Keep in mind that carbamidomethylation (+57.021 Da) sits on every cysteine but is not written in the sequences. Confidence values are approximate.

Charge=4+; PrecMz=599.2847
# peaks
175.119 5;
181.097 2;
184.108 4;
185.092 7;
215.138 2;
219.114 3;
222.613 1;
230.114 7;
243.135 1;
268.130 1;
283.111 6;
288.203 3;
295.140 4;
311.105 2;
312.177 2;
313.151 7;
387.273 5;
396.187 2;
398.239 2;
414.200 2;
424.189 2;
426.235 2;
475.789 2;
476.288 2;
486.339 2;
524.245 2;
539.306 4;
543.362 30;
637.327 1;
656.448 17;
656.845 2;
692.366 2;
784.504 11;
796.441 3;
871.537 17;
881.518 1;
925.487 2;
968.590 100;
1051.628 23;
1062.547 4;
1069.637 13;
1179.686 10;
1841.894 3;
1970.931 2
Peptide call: M[Oxidation]YLEDDDIAHIHEGSLNIHR (0.90)
Modified residues: oxidation on M1; Chemical formula: C102H156N30O35S; Share of listed intensity explained: 12%; Bond coverage: 11 of 19; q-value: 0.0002; Taxon: Verticillium dahliae; Residues whose order the peaks leave open: M1-Y2, D5-I8, H10-I11, G14-L16, N17-I18
Ions assigned: y1 175.119, a2 283.111, b2 311.105, y2 312.177, b3 424.189, y4 539.306, y11^2+ 656.845, y12^2+ 692.366, y7 796.441, y8 925.487, y9 1062.547, y16 1841.894, y17 1970.931

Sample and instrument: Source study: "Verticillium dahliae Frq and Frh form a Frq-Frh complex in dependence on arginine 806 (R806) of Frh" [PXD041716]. Material from Verticillium dahliae JR2 was analysed. Digestion of the proteins employed trypsin. What were the spectra measured on? Q Exactive HF. The software merged each recognised isotope cluster into one peak at charge 1.